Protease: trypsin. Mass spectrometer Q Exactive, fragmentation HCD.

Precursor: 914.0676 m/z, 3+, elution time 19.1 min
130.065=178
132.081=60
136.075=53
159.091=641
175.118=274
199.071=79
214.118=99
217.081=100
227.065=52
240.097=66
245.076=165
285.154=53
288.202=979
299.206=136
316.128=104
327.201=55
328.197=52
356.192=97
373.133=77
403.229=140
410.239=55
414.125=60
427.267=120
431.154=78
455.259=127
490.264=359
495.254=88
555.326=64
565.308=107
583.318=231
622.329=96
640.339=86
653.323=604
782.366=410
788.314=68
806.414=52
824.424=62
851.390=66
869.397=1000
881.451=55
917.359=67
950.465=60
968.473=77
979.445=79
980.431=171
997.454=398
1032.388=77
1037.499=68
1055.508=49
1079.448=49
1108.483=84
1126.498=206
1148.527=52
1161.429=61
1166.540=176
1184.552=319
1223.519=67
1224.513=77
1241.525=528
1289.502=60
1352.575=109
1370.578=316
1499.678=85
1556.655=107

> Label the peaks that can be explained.
y1+	175.118
y2+	288.202
y3+	403.229
y4+	490.264
y5+	653.323
y6+	782.366
y7+	869.397
y8+	997.454
y9+	1126.498
y10+	1241.525
y11+	1370.578
y12+	1556.655
y19++	1079.448
b3+	214.118
b4+	327.201
b6+	455.259
b7+	583.318
b8+	640.339
b10+	824.424
b11+	881.451
b12+	968.473
b13+	1055.508
b14+	1184.552
b16+	1499.678
y7-H2O+	851.390
y8-H2O+	979.445
y8-NH3+	980.431
y9-H2O+	1108.483
y10-H2O+	1223.519
b7-H2O+	565.308
b8-H2O+	622.329
b10-H2O+	806.414
b12-H2O+	950.465
b13-H2O+	1037.499
b14-H2O+	1166.540
a4+	299.206
a6+	427.267
a7+	555.326
int SE-H2O	199.071
int SE	217.081
int ED-H2O	227.065
int ED	245.076
int GGLG	285.154
int EW	316.128
int DEQ	373.133
int WED	431.154
imm Y	136.075
imm W	159.091
y10-H2O+ isotope	1224.513

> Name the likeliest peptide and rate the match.
VGGLGAQGPSGSSEWEDEQSEYSDIR, almost certain, 99%

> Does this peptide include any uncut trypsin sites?
No, none.